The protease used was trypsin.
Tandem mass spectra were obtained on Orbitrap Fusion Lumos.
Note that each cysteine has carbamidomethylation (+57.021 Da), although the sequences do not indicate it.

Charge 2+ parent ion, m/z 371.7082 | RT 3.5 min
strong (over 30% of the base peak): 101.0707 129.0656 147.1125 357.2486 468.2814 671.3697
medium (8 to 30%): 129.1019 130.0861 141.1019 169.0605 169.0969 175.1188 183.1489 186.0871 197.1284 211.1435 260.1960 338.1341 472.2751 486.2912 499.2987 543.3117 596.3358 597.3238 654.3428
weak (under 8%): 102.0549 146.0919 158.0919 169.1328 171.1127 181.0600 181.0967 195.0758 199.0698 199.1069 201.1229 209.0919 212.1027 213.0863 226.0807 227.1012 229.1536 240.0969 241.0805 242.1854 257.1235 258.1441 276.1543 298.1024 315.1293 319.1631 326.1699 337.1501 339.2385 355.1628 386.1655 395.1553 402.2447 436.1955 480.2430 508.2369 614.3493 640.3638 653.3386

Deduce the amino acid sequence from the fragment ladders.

With m/z 371.7082 and charge 2+, the precursor has a neutral mass of 741.402 Da.

y ladder as read from the C-terminus, with water plus a proton (19.018) as the base:
y1 147.1125: +128.0947 = K
y2 260.1960: +113.0835 = L/I
y3 357.2486: +97.0526 = P
y4 486.2912: +129.0426 = E
y5 614.3493: +128.0581 = Q
y6 671.3697: +57.0204 = G
Interval from the last y ion to the full peptide (MH+): 71.04 = A

b ions read from the N-terminal end; the starting point is a proton (1.007):
b? 129.0656: +128.0583 = perhaps Q, or A + G (order unknown)
b? 257.1235: +128.0579 = Q
b? 386.1655: +129.0420 = E
Delta mass, final b ion to full peptide (MH+ minus water): 338.23 = residues not identified by this step

Answer: the peptide is AGQEPLK, with calculated mass 741.402 Da. The steps do not tell L from I, so the letters chosen there are not shown by the ladders.

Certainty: 0.99
Fragment annotation: {"y1": 147.11, "y2": 260.20, "y3": 357.25, "y4": 486.29, "y5": 614.35, "y6": 671.37, "b2": 129.07, "b3": 257.12, "b4": 386.17, "y1-H2O": 129.10, "y1-NH3": 130.09, "y2-H2O": 242.19, "y3-H2O": 339.24, "y4-H2O": 468.28, "y5-H2O": 596.34, "y5-NH3": 597.32, "y6-NH3": 654.34, "b3-NH3": 240.10, "a2": 101.07, "GQ-CO internal": 158.09, "PL-CO internal": 183.15, "GQ internal": 186.09, "EP-CO internal": 199.11, "EP-H2O internal": 209.09, "PL internal": 211.14, "EP internal": 227.10, "GQE internal": 315.13, "QEP-H2O internal": 337.15, "QEP internal": 355.16, "E immonium": 102.05}